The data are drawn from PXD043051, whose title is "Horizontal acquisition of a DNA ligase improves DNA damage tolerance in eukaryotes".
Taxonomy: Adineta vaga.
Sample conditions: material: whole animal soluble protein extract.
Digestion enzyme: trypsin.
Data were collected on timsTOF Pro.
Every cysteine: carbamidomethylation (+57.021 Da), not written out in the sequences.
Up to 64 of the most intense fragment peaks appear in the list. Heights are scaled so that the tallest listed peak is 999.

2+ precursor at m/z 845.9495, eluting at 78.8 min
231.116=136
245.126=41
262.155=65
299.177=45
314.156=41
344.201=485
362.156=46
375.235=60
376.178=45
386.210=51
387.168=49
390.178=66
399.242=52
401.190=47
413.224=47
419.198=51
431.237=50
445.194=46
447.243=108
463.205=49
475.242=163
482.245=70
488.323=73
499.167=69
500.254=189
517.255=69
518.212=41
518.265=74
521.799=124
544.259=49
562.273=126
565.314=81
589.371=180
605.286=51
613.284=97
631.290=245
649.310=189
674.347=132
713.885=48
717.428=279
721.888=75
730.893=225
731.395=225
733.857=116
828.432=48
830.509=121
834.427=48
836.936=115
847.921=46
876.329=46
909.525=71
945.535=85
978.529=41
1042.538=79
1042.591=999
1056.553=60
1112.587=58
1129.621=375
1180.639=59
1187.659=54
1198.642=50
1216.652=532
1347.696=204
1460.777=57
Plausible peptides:
1. VMLMSSPDIQTLISR (confident)
PTMs: none | Formula: C72H127N19O23S2 | Share of listed intensity explained: 75% | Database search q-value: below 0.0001 | Precursor neutral mass: 1689.884 Da | Residues whose order the peaks leave open: V1-M2, S14-R15
Annotation: b2 (231.116) | y2-NH3 (245.126) | y2 (262.155) | b3 (344.201) | y3 (375.235) | int(LMSS) (419.198) | a4 (447.243) | int(MLMS) (463.205) | b4 (475.242) | y4 (488.323) | y9^2+ (521.799) | b5-H2O (544.259) | b5 (562.273) | y10^2+ (565.314) | y5 (589.371) | b6-H2O (631.290) | b6 (649.310) | y12^2+ (674.347) | y6 (717.428) | y13-H2O^2+ (721.888) | y13^2+ (730.893) | y13^2+ isotope (731.395) | y7 (830.509) | p-H2O^2+ (836.936) | y8 (945.535) | y9 (1042.591) | y10-NH3 (1112.587) | y10 (1129.621) | y11-H2O (1198.642) | y11 (1216.652) | y12 (1347.696) | y13 (1460.777)